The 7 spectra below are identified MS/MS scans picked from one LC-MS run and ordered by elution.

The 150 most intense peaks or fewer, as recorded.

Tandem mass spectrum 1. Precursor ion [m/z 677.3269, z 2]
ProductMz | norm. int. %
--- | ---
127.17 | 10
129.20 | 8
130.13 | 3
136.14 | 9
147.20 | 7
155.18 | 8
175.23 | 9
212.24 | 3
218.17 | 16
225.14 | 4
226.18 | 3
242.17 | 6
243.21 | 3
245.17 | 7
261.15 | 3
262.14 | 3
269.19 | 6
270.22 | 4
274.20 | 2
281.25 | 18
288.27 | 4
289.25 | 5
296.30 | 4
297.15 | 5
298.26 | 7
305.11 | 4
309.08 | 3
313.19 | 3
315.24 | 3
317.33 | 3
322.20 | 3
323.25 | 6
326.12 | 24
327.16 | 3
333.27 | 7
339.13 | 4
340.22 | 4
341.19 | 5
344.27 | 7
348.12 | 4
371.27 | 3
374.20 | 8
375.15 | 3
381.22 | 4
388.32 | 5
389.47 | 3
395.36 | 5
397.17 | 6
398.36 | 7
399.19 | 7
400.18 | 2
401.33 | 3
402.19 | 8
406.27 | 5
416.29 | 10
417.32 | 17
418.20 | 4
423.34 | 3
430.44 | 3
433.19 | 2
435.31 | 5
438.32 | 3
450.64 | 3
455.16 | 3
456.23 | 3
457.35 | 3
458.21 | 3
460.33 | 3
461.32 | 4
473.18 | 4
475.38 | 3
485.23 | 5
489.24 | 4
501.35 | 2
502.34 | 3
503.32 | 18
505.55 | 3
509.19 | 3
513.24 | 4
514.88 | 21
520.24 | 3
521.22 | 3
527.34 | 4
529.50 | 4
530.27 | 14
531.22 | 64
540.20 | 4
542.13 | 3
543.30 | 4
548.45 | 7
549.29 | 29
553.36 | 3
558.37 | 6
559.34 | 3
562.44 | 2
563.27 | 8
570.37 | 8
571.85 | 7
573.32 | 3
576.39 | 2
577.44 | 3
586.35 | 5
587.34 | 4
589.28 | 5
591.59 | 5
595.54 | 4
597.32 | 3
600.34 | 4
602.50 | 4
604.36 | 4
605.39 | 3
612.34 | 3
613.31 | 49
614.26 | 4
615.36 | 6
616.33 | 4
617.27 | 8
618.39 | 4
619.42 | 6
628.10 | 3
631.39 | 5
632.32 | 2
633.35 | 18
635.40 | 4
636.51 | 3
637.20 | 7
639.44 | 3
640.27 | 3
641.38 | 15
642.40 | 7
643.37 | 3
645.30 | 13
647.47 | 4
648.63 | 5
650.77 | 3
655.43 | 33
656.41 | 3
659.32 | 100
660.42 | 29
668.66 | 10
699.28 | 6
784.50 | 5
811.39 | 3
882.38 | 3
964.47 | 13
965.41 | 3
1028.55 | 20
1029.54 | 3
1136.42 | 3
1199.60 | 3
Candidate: GPGNPM(ox)EPPKDAK
Reliability: secure
PTMs: oxidation on M6
Elemental formula: C57H92N16O20S
Precursor error: -0.2 ppm
Share of listed intensity explained: 19%
Cleavages seen: 11 of 12
Annotated peaks: a2 at 127.17; y1 at 147.20; b2 at 155.18; b3 at 212.24; y2 at 218.17; b4-NH3 at 309.08; b4 at 326.12; y3 at 333.27; b5-NH3 at 406.27; b5 at 423.34; y4 at 461.32; y9(2+) at 514.88; y5 at 558.37; y5 isotope at 559.34; b6 at 570.37; y6 at 655.43; y6 isotope at 656.41; precursor-H2O(2+) at 668.66; b7 at 699.28; y7 at 784.50; y9 at 1028.55; y9 isotope at 1029.54; y11 at 1199.60

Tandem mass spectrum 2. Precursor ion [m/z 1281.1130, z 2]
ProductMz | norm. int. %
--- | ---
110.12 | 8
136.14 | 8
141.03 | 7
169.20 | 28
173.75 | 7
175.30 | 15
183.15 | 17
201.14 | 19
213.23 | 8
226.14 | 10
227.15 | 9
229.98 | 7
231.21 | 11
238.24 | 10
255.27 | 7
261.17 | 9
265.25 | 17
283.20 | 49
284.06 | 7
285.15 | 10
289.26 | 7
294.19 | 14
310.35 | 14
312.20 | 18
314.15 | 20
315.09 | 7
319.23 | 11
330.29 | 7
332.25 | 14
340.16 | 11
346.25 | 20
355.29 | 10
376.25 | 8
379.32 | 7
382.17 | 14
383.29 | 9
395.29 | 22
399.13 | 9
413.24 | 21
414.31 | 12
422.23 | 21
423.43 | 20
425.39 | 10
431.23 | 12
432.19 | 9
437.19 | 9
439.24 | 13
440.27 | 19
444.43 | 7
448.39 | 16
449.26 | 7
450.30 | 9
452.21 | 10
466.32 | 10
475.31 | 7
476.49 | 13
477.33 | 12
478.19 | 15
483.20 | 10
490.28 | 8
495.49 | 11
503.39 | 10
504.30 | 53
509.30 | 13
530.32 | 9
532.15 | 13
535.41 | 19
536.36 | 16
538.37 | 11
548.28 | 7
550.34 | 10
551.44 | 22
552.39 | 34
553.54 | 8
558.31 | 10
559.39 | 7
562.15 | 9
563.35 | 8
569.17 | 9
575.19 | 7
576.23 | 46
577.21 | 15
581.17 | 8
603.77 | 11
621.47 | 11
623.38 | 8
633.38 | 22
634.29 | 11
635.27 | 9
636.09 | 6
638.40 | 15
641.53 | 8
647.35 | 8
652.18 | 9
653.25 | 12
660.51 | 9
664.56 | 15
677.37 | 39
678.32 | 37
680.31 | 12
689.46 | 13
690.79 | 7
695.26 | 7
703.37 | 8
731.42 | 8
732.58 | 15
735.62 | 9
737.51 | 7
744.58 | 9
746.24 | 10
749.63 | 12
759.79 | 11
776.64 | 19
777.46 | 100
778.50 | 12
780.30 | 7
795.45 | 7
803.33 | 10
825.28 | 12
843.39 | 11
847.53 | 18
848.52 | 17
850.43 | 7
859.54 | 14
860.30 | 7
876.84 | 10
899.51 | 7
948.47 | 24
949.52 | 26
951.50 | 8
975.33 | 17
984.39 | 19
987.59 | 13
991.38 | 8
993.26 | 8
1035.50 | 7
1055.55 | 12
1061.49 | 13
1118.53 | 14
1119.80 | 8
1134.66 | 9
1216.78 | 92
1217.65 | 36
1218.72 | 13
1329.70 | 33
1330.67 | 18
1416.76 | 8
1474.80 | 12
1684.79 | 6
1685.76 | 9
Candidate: VTETYPANPNGSPDGITAVTTENGR
Reliability: secure
PTMs: none
Elemental formula: C107H169N31O42
Precursor error: +2.9 ppm
Share of listed intensity explained: 16%
Cleavages seen: 13 of 24
Annotated peaks: Imm-Y at 136.14; b2-H2O at 183.15; b2 at 201.14; b3-H2O at 312.20; b3 at 330.29; y3 at 346.25; b4-H2O at 413.24; b4 at 431.23; y4 at 475.31; y5-H2O at 558.31; y5 or b5-H2O at 576.23; y6 at 677.37; y17(2+) at 843.39; y8 at 847.53; y9 at 948.47; y10 at 1061.49; y11 at 1118.53; y13 at 1330.67; y15 at 1474.80; y17 at 1685.76

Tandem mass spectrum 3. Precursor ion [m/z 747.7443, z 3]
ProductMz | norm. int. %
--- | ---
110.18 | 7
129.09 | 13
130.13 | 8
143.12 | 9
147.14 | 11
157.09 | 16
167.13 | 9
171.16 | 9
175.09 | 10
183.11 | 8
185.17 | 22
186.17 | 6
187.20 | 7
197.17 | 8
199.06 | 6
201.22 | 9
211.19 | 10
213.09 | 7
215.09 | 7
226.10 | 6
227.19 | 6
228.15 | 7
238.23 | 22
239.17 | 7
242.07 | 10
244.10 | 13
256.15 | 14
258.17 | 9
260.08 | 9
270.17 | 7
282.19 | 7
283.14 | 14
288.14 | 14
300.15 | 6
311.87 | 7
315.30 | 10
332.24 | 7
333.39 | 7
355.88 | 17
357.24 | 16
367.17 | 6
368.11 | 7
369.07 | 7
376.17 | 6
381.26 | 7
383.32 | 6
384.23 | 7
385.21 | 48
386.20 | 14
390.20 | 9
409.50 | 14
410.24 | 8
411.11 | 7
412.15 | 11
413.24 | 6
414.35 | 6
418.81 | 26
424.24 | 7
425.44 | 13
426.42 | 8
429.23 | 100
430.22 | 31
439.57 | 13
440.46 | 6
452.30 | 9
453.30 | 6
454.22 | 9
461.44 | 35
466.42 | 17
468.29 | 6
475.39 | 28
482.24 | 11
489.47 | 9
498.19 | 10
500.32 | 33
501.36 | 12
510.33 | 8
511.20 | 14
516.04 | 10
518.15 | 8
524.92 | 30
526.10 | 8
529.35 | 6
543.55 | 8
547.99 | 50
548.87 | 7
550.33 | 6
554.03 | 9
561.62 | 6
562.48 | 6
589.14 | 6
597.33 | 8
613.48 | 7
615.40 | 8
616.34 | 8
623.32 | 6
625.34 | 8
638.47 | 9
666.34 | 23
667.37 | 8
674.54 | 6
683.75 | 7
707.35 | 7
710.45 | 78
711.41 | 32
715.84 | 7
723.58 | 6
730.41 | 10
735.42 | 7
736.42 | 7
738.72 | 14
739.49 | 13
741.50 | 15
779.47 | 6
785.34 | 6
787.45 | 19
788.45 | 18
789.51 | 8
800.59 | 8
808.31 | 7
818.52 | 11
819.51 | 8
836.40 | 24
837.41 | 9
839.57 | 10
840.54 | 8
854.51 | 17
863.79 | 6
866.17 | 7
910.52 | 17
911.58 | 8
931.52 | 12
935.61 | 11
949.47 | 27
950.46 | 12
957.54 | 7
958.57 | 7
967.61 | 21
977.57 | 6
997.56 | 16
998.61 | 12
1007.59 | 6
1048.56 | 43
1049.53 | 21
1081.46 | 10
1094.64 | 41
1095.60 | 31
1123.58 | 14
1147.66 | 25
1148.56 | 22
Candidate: LGPQTTHTIVVPSAEPLAPGQK
Reliability: secure
PTMs: none
Elemental formula: C100H165N27O31
Precursor error: -2.4 ppm
Share of listed intensity explained: 44%
Cleavages seen: 14 of 21
Annotated peaks: y1-H2O at 129.09; a2 at 143.12; y1 at 147.14; b2 at 171.16; y2-NH3 at 258.17; y3 at 332.24; y7(2+) at 355.88; b8(2+) at 418.81; y4 at 429.23; y4 isotope at 430.22; b9(2+) at 475.39; y5-H2O at 482.24; y5 at 500.32; y5 isotope at 501.36; b10(2+) at 524.92; y11(2+) at 547.99; y12(2+) at 597.33; b13(2+) at 666.34; y7 at 710.45; y7 isotope at 711.41; b7 at 735.42; b8 at 836.40; b8 isotope at 837.41; y8 at 839.57; y9 at 910.52; y9 isotope at 911.58; b9-H2O at 931.52; b9 at 949.47; b9 isotope at 950.46; y10 at 997.56; y10 isotope at 998.61; b10 at 1048.56; b10 isotope at 1049.53; y11 at 1094.64; y11 isotope at 1095.60; b11 at 1147.66; b11 isotope at 1148.56

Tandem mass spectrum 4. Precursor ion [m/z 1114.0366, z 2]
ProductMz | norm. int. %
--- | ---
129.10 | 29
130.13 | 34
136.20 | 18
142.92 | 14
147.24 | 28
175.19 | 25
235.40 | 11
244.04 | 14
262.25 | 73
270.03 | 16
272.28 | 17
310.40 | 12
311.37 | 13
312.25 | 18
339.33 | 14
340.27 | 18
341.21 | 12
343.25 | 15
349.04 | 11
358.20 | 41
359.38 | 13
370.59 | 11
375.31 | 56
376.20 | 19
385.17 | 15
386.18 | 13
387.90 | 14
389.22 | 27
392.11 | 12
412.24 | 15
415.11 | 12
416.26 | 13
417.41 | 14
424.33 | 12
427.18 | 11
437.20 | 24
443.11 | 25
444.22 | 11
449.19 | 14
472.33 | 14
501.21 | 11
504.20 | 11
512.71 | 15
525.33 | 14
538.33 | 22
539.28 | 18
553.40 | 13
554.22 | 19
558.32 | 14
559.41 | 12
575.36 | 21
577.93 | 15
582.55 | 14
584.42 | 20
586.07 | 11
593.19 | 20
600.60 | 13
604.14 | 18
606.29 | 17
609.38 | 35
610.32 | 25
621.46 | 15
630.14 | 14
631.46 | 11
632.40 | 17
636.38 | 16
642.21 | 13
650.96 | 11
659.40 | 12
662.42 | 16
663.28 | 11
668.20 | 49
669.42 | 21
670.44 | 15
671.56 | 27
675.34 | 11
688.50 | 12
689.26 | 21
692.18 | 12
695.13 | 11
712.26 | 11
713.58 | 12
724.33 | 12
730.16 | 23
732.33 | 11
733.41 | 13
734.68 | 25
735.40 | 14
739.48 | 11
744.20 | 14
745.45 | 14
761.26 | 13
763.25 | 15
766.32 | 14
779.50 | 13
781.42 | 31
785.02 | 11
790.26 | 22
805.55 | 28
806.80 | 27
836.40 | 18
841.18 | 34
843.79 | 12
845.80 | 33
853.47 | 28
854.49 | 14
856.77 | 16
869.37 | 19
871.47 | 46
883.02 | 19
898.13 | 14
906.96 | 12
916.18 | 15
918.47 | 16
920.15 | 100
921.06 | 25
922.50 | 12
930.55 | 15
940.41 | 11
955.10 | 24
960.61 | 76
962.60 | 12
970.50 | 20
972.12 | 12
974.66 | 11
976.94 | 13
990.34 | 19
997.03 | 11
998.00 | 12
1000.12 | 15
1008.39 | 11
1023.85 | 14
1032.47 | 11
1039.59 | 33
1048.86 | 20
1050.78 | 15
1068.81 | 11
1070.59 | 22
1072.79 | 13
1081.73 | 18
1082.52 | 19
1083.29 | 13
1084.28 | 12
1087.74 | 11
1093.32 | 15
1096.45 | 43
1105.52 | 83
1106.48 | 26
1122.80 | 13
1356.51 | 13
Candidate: AAMDSGVATRPIADFDAYIDK
Reliability: secure
PTMs: none
Elemental formula: C97H151N25O33S
Precursor error: -1.8 ppm
Share of listed intensity explained: 25%
Cleavages seen: 10 of 20
Annotated peaks: y1-NH3 at 130.13; Imm-Y at 136.20; y1 at 147.24; y2 at 262.25; y3 at 375.31; y3 isotope at 376.20; b4 at 389.22; y4 at 538.33; y5 at 609.38; b7 at 632.40; a8 at 675.34; y6 at 724.33; y7-H2O at 853.47; y7 at 871.47; y17(2+) at 920.15; b10 at 960.61; b11-H2O or y9-H2O at 1039.59; precursor-H2O(2+) at 1105.52

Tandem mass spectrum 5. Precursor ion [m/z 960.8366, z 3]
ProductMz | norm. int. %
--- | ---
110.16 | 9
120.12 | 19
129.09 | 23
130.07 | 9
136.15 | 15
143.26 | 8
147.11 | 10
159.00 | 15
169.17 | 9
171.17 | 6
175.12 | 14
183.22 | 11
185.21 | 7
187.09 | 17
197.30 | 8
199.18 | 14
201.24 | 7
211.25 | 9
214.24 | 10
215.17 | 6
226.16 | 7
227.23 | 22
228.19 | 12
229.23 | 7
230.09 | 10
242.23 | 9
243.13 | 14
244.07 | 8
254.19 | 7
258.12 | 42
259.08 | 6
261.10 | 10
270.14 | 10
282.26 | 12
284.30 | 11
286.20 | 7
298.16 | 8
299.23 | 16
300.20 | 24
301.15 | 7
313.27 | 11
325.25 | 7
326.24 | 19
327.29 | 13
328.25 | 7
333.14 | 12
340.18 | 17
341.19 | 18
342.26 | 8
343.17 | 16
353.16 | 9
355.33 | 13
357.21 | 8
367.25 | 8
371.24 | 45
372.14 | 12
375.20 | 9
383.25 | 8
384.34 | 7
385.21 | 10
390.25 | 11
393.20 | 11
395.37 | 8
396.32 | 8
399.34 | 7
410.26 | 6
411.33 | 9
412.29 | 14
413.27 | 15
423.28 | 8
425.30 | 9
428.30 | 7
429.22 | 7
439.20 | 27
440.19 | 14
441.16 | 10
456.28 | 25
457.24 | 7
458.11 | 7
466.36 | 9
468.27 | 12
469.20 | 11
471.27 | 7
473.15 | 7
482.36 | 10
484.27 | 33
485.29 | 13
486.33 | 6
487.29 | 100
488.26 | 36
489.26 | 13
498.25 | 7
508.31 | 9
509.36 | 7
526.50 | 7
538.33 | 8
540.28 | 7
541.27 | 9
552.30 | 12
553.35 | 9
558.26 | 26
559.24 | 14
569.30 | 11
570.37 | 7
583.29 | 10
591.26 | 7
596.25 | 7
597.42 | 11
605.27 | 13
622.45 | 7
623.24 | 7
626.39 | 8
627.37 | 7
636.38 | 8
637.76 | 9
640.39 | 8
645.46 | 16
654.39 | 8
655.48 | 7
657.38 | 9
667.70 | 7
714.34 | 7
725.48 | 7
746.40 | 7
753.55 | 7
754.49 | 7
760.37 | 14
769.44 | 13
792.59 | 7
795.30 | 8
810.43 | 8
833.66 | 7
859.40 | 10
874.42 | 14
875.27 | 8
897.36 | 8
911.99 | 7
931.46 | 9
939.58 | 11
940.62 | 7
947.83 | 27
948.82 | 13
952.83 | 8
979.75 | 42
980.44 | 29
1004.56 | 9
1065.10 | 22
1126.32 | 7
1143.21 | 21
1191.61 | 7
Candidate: AGELLLGVGIPLEQHYGLM(ox)SEVAPGWK
Reliability: secure
PTMs: oxidation on M19
Elemental formula: C132H206N32O38S
Precursor error: -0.4 ppm
Share of listed intensity explained: 30%
Cleavages seen: 15 of 26
Annotated peaks: Imm-H at 110.16; b2 at 129.09; Imm-Y at 136.15; y1 at 147.11; a3 at 230.09; b3 at 258.12; y2 at 333.14; b4-H2O at 353.16; b4 at 371.24; b4 isotope at 372.14; y3 at 390.25; b5 at 484.27; b5 isotope at 485.29; y4 at 487.29; y4 isotope at 488.26; y5-NH3 at 541.27; y5 at 558.26; b6 at 597.42; b7-H2O at 636.38; y6-NH3 at 640.39; b7 at 654.39; y6 at 657.38; a8 at 725.48; b8 at 753.55; y7-NH3 at 769.44; y15(2+) or b17(2+) at 874.42; y17(2+) at 979.75; b19(2+) at 1004.56

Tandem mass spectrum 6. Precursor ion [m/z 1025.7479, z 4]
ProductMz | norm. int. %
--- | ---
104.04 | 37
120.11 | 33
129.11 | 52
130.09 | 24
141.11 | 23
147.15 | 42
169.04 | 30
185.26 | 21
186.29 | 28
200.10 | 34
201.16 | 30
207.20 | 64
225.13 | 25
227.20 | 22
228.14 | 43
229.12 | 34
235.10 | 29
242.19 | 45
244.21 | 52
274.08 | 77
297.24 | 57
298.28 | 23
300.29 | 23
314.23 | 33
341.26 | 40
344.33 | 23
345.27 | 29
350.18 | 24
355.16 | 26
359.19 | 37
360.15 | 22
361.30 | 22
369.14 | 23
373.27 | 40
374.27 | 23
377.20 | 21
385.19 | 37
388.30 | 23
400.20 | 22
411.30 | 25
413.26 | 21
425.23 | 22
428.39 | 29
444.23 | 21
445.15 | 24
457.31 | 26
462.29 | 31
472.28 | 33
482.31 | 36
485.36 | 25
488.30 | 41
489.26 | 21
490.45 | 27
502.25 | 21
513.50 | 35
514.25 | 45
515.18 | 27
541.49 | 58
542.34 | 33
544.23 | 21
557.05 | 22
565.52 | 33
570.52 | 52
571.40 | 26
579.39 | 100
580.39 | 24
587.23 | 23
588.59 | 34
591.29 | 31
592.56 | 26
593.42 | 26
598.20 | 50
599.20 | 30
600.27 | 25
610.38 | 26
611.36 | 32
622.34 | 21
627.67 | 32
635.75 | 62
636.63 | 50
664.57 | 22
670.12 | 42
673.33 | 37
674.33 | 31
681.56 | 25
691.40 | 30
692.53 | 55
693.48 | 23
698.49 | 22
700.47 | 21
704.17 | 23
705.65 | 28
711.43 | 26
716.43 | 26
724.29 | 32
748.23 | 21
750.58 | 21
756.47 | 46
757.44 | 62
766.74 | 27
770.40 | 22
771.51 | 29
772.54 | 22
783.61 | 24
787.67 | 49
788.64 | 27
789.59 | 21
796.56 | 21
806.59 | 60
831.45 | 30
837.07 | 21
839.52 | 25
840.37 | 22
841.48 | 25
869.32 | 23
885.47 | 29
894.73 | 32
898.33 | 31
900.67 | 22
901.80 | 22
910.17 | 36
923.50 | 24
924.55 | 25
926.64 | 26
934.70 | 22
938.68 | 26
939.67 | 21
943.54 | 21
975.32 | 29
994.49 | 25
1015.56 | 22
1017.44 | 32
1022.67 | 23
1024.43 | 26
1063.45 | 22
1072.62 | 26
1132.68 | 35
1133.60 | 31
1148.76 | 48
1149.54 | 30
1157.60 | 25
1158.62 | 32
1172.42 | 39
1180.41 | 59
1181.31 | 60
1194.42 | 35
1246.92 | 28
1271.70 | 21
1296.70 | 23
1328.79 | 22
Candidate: TGDVDGKPAAGGMLLQVMPAQNAQAEDFDHLAM(ox)LTETIK
Reliability: probable
Close rivals: TGDVDGKPAAGGMLLQVM(ox)PAQNAQAEDFDHLAMLTETIK, outside chance
Localization is not certain.
PTMs: oxidation on M33
Elemental formula: C175H283N47O60S3
Precursor error: -1.8 ppm
Share of listed intensity explained: 20%
Cleavages seen: 16 of 38
Annotated peaks for the first candidate: Imm-M at 104.04; Imm-F at 120.11; y1-H2O at 129.11; b2-H2O at 141.11; y1 at 147.15; y2-H2O at 242.19; b3 at 274.08; b4-H2O at 355.16; y3 at 361.30; b4 at 373.27; b11(2+) at 485.36; b5 at 488.30; y4 at 490.45; b13(2+) at 579.39; y5 at 591.29; b7 at 673.33; b15(2+) at 692.53; b16(2+) at 756.47; b8 at 770.40; b9 at 841.48; b13 at 1157.60; y10 at 1172.42; y21(2+) at 1180.41

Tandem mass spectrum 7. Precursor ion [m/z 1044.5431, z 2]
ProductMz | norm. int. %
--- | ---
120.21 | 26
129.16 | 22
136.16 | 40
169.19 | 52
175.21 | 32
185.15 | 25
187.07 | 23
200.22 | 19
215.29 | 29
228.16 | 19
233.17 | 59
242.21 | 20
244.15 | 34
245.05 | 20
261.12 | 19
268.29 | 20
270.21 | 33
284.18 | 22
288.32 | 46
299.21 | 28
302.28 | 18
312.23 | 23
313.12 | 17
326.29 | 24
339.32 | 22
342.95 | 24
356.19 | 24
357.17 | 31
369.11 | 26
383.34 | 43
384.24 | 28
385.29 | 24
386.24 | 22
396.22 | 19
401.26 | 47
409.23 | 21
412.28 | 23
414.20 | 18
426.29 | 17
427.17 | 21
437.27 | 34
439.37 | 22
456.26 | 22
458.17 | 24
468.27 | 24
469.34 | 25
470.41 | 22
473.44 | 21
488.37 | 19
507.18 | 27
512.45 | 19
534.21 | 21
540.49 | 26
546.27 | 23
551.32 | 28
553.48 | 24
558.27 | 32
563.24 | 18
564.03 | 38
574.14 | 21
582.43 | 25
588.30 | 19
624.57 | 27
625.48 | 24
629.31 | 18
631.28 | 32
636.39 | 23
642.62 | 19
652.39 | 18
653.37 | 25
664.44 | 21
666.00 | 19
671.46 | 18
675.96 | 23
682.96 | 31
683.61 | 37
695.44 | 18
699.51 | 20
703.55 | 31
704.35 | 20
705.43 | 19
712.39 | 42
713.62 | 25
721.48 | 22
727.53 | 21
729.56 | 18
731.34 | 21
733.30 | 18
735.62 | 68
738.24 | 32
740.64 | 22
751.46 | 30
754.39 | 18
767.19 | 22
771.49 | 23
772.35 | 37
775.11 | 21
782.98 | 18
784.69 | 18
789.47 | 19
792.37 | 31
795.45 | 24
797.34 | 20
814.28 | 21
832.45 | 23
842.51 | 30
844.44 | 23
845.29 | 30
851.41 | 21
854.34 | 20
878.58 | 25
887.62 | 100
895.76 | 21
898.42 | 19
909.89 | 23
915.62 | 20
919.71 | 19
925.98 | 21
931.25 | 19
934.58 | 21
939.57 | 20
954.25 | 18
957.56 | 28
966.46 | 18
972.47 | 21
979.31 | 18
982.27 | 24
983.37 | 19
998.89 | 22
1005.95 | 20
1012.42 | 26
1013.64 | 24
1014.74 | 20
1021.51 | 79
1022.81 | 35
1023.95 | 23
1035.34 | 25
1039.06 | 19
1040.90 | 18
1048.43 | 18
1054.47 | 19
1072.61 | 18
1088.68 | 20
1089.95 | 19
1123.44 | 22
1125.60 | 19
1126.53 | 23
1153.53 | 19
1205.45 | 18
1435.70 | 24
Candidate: GADAPGIAMTDGEILAGIFLR
Reliability: secure
PTMs: none
Elemental formula: C92H150N24O29S
Precursor error: -0.2 ppm
Share of listed intensity explained: 12%
Cleavages seen: 11 of 20
Annotated peaks: Imm-F at 120.21; b2 at 129.16; y1 at 175.21; b3 at 244.15; y2-H2O at 270.21; y2 at 288.32; b5 at 412.28; b6 at 469.34; b7 at 582.43; b8 at 653.37; y7 at 789.47; y17(2+) at 887.62; y10 at 1088.68; y13 at 1435.70

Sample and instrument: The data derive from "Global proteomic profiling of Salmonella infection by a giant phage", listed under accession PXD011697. Conditions of this sample: organism: Salmonella enterica serovar Typhimurium; material: cells; medium: M9CA medium with glucose. Proteins were digested with trypsin. The instrument used was Orbitrap Fusion Lumos. Fragment tolerance: 0.5 m/z.